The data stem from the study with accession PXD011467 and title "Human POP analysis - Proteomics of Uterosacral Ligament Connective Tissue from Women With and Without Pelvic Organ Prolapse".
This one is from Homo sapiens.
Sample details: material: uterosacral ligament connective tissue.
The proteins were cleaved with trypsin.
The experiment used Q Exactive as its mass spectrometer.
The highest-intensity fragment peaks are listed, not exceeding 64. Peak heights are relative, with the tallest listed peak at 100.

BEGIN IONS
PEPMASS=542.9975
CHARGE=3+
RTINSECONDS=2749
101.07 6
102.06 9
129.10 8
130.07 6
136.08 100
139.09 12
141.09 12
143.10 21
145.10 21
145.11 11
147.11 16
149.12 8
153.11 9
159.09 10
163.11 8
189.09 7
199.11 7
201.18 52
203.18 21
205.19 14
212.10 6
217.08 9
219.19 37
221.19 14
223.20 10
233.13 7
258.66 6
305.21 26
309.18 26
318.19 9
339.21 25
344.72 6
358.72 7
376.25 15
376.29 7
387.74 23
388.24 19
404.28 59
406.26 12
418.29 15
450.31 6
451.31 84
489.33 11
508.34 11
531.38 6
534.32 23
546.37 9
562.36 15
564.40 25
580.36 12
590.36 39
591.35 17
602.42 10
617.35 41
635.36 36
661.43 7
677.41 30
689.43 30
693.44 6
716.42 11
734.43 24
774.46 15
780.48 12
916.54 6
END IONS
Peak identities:
101.07	imm Q
102.06	imm E
305.21	intact tag
406.26	b1+
451.31	y1+
534.32	b2+
564.40	y2+
617.35	b3-H2O+
635.36	b3+
693.44	y3+
716.42	b4-H2O+
734.43	b4+
780.48	y4+
916.54	b6-H2O+
Interpretation: [+304.2054]-TQTVLSELK[+304.2054]
ID confidence: high
Theoretical neutral mass: 1625.9813 Da
Intensity explained: 27%
Bond coverage: 8 of 8
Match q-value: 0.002
Protein's organism: Homo sapiens
Residues the ladder does not order: none